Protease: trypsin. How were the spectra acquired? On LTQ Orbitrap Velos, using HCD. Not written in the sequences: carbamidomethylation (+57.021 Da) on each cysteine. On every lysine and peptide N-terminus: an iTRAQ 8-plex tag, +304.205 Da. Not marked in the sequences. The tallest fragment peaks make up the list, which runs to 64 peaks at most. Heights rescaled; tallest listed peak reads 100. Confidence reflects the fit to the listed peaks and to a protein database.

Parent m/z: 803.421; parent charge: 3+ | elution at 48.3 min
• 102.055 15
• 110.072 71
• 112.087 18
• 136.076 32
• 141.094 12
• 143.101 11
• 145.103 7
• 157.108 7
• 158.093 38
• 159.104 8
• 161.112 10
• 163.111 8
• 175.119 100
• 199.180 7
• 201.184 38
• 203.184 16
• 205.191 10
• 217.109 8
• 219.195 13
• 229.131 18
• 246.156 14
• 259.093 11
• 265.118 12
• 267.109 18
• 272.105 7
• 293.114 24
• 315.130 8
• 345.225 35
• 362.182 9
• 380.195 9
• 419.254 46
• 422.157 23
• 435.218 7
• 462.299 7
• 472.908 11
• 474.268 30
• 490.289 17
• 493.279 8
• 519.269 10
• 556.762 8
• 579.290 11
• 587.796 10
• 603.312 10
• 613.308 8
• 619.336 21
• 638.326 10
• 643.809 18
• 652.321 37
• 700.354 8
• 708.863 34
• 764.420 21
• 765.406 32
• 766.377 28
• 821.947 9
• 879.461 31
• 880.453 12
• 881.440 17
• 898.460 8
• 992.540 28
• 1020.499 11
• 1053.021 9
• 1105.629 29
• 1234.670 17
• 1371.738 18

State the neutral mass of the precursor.
Using (m/z − 1.00728) × 3, the mass is 2407.241 Da.

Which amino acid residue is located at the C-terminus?
Arginine, written R.

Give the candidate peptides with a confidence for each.
- NAEFDRHELLIYEEVAR, firm

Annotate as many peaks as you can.
imm. E (102.055), imm. H (110.072), imm. R-NH3 (112.087), imm. Y (136.076), y1-H2O (157.108), y1-NH3 (158.093), y1 (175.119), y2-NH3 (229.131), y2 (246.156), internal EE (259.093), internal YE-CO (265.118), internal HE (267.109), internal YE (293.114), y3 (345.225), internal HEL-H2O (362.182), internal HEL (380.195), b1 (419.254), internal YEE (422.157), a2 (462.299), y4 (474.268), b2 (490.289), internal HELL (493.279), b6++ (519.269), b7-NH3++ (579.290), b7++ (587.796), y5 (603.312), b3 (619.336), b8-NH3++ (643.809), b8++ (652.321), b9-NH3++ (700.354), b9++ (708.863), y12++ (764.420), b10++ (765.406), b11++ (821.947), y7 (879.461), y7 isotope (880.453), b5 (881.440), y8 (992.540), b6-NH3 (1020.499), y9 (1105.629), y10 (1234.670), y11 (1371.738)

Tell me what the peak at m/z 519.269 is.
The ion b6++ gives the peak at m/z 519.269; it corresponds to the first 6 residues (NAEFDR), charge 2+.

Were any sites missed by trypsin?
The sequence shows 1: after R6.

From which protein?
MAGUK p55 subfamily member 2 (Mpp2, D3ZAA9, Rattus norvegicus), residues 328 to 344.